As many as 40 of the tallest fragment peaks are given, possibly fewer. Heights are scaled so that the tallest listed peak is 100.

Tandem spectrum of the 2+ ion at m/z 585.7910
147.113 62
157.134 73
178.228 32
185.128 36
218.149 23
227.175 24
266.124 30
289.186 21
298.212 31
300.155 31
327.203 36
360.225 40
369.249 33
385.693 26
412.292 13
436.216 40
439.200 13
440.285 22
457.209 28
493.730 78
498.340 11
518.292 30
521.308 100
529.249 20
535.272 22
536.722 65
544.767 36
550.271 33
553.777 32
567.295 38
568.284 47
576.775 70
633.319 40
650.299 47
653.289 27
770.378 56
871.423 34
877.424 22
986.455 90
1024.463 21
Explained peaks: 147.113 y1, 518.292 y5, 633.319 y6, 770.378 y7, 385.693 y7(2+), 871.423 y8, 436.216 y8(2+), 986.455 y9, 493.730 y9(2+), 550.271 y10(2+), 185.128 b2, 300.155 b3, 653.289 b6, 1024.463 b10, 157.134 a2
Putative peptide: ALDTHDQGSVK (near certain)
Formula: C48H79N15O19 | Calculated monoisotopic mass: 1169.5677 Da | Bond coverage: 7 of 10 | Observed mass: 1169.567 Da | Order taken from the database: Q7-V10

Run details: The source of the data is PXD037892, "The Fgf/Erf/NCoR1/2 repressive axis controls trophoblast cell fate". Organism(s): Mus musculus. Sample details: strain: TSGFP trophoblast stem cell line; material: trophoblast stem cells; genotype: Tbl1x-3xFlag overexpression; treatment: PD0325901; dose: 3 µM; extract: anti-FLAG co-immunoprecipitation of nuclear extract, on-bead digest; method: Orbitrap Fusion Lumos. Digestion of the proteins employed trypsin. Fragmentation method: HCD.